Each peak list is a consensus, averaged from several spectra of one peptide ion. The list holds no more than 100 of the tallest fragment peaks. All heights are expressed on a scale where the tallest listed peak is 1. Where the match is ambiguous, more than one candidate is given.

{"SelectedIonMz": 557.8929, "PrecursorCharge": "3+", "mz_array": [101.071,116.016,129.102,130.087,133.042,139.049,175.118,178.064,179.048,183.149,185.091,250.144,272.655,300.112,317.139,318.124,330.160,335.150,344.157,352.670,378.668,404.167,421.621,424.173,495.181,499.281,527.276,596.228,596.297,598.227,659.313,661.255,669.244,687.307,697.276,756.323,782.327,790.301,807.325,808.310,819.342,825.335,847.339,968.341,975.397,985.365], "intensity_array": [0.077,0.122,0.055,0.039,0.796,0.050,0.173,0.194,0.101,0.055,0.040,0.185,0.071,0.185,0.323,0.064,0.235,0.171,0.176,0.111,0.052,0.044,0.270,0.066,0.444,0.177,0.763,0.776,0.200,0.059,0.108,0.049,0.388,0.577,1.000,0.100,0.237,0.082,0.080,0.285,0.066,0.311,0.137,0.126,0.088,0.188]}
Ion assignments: [(175.118, "y1 +R"), (335.150, "y2 +C[Carbamidomethyl]"), (495.181, "y3 +C[Carbamidomethyl]"), (596.228, "y4 +T"), (697.276, "y5 +T"), (825.335, "y6 +Q"), (985.365, "y7 +C[Carbamidomethyl]"), (756.323, "y11^2+"), (317.139, "b2 +C[Carbamidomethyl]R"), (527.276, "b4 +PL"), (687.307, "b5 +C[Carbamidomethyl]"), (344.157, "b5^2+"), (847.339, "b6 +C[Carbamidomethyl]"), (424.173, "b6^2+"), (975.397, "b7 +Q"), (318.124, "y2-NH3"), (807.325, "y6-H2O"), (808.310, "y6-NH3"), (404.167, "y6-H2O^2+"), (968.341, "y7-NH3"), (300.112, "b2-NH3"), (133.042, "a1"), (499.281, "a4"), (659.313, "a5"), (819.342, "a6"), (101.071, "imm Q")]
Peptide call: C[Carbamidomethyl]RPLC[Carbamidomethyl]C[Carbamidomethyl]QTTC[Carbamidomethyl]C[Carbamidomethyl]R
Posterior probability: 99%
Mods: carbamidomethylation on C1, carbamidomethylation on C5, carbamidomethylation on C6, carbamidomethylation on C10 and carbamidomethylation on C11; Calculated monoisotopic mass: 1670.6568 Da

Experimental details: Organism of origin: Homo sapiens. The peptide ions were fragmented by HCD.